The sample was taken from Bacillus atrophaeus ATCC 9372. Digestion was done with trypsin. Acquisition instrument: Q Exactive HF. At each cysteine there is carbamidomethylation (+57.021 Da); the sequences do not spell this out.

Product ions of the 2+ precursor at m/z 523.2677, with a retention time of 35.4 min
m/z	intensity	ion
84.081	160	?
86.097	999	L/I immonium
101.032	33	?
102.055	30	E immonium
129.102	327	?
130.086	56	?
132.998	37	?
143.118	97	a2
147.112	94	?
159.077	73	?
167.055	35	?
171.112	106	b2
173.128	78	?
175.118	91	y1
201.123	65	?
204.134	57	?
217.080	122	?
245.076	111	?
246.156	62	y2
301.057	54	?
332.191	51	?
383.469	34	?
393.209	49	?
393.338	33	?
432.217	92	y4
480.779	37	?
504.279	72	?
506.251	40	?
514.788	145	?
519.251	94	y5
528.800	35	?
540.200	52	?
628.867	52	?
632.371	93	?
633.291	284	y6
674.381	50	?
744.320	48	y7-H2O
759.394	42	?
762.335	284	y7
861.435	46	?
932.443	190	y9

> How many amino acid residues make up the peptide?
10 residues.

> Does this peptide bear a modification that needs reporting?
No reportable modification.

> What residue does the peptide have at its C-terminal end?
R = arginine.

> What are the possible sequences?
IGIENSGEAR
Probability correct: 99%
Also possible: none

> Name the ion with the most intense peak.
Ion: L/I immonium. m/z: 86.097. Corresponds to the immonium ion of leucine or isoleucine.

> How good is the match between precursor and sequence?
Computed m/z 523.2673, giving +0.8 ppm error.

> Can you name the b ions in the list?
b2.